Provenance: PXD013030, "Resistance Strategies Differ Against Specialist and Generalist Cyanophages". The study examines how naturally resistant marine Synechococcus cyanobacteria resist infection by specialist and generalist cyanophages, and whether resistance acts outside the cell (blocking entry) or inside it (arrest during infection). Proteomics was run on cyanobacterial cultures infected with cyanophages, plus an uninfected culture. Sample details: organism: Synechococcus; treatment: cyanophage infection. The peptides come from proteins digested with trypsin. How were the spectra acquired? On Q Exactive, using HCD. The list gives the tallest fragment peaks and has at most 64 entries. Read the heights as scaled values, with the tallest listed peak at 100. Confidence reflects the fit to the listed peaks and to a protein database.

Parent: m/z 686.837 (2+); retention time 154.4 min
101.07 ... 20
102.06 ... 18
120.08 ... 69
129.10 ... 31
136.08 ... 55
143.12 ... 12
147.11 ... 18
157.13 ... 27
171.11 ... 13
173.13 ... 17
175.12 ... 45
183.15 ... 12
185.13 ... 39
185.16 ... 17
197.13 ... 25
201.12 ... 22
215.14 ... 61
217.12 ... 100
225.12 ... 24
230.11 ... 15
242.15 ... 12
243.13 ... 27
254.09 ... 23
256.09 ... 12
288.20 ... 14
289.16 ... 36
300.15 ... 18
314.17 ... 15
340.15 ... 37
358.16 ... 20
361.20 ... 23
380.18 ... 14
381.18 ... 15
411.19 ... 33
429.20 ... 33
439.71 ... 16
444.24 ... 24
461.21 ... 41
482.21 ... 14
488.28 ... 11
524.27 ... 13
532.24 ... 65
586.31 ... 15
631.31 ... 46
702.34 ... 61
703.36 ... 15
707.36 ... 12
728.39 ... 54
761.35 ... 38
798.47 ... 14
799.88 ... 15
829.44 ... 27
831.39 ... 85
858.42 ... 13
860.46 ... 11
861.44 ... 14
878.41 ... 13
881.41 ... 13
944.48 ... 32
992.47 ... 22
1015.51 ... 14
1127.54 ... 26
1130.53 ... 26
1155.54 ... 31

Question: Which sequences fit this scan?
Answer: ELDALEAVAGDGGR
Posterior probability: 0.99
Could also be: none in contention

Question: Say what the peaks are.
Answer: a1 (102.06); internal AV-CO (143.12); internal AL-CO (157.13); internal AV (171.11); y1 (175.12); internal AL (185.13); a2 (215.14); b2-H2O (225.12); internal AVA (242.15); b2 (243.13); y3 (289.16); internal LDA (300.15); internal ALE (314.17); b3-H2O (340.15); b3 (358.16); b4-H2O (411.19); b4 (429.20); y5 (461.21); b5-H2O (524.27); y6 (532.24); y7 (631.31); y8 (702.34); y9 (831.39); y10 (944.48); y11 (1015.51); y12 (1130.53)

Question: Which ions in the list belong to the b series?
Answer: b2, b3 and b4.